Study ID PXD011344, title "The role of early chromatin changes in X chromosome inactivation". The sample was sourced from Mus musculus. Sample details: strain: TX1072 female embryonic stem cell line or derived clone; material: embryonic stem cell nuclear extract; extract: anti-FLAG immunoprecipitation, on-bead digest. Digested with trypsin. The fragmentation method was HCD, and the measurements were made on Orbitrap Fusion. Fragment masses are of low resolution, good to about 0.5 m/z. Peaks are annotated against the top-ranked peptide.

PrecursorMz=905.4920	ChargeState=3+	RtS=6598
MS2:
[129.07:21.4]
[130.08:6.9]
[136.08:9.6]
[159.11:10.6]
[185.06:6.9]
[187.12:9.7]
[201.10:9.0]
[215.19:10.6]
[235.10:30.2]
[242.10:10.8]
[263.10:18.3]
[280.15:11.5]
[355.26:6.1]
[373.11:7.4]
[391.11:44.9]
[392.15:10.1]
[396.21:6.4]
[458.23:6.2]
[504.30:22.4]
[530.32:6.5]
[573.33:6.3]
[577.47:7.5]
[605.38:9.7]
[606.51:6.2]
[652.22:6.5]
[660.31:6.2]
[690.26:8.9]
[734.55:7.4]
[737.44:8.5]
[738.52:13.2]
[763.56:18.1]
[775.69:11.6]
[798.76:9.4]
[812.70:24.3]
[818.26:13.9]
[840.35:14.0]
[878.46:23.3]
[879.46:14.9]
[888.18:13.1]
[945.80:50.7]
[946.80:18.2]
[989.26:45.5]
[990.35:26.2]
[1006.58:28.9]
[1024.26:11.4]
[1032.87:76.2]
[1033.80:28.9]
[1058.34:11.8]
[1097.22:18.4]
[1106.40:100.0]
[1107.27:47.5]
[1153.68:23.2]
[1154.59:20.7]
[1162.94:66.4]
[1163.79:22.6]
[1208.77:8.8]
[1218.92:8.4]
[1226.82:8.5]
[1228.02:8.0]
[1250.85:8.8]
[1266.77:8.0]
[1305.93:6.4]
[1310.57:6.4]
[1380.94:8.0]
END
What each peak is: y20^2 at 1106.40, y19^2 at 1032.87, y21^2 at 1162.94, y17^2 at 945.80, y18^2 at 989.26, b3 at 391.11, a2 at 235.10, y9 at 1006.58, y8 at 878.46, y10 at 1153.68, b4 at 504.30, y10+i at 1154.59, y20-H2O^2 at 1097.22, b2 at 263.10, y7 at 763.56, y8+i at 879.46, y15^2 at 840.35, y22^3 at 818.26, y16-H2O^2 at 888.18, y21^3 at 775.69, b3+i at 392.15, y5 at 605.38, y3^2 at 201.10, y12^2 at 690.26, y22^2 at 1226.82, y11 at 1266.77, y10^2 at 577.47, b3-H2O at 373.11, y4 at 458.23
Best candidate: DFQLFSSPLGKDLLFKDSAFGLLR (confidence 99%)
Chemical formula: C128H196N30O35
Theoretical neutral mass: 2713.4479 Da
Error: +2.3 ppm
Explained intensity: 63%
Bonds covered: 16 of 23
From protein: Serotransferrin (Tf, Q921I1)
Protein positions: 300-323
Neutral mass: 2713.454 Da